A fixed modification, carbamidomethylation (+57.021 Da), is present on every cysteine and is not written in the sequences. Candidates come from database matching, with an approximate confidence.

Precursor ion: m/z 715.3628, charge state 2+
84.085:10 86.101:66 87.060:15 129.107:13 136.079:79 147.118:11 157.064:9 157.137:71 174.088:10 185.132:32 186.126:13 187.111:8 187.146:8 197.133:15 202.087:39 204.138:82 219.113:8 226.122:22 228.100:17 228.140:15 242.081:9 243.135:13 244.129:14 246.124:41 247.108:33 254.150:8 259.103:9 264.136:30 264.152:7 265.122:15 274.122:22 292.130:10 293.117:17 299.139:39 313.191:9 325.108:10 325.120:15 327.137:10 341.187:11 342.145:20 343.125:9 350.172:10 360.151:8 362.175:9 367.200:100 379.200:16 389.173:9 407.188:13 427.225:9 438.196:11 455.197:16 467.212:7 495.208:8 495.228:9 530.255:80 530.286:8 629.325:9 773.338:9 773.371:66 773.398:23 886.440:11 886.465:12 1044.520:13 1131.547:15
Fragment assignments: [(147.118, "y1"), (157.137, "a2"), (185.132, "b2"), (186.126, "y2-H2O"), (187.111, "y2-NH3"), (204.138, "y2"), (226.122, "int(GSV-H2O)"), (244.129, "int(GSV)"), (259.103, "int(NSG)"), (350.172, "y3-NH3"), (360.151, "int(NSGT)"), (367.200, "y3"), (407.188, "int(GSVY)"), (530.255, "y4"), (629.325, "y5"), (773.371, "y7"), (886.465, "y8"), (1044.520, "y10"), (1131.547, "y11")]
Putative IDs:
1) ALNSGTIGSVYYGK (prob. 99%)
Modified residues: none
Elemental formula: C64H100N16O21
Backbone bonds with an ion: 10 of 13
Measured neutral mass: 1428.711 Da
Order not shown by the fragments: A1-L2, G5-T6, G8-S9

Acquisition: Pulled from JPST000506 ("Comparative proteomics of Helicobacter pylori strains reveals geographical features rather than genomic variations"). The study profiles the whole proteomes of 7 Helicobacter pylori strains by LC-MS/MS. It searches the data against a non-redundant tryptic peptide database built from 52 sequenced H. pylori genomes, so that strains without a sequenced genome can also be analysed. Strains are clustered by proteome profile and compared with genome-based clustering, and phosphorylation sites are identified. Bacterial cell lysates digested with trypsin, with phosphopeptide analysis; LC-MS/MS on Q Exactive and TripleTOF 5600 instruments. Sample details: organism: Helicobacter pylori. The sample was digested using trypsin.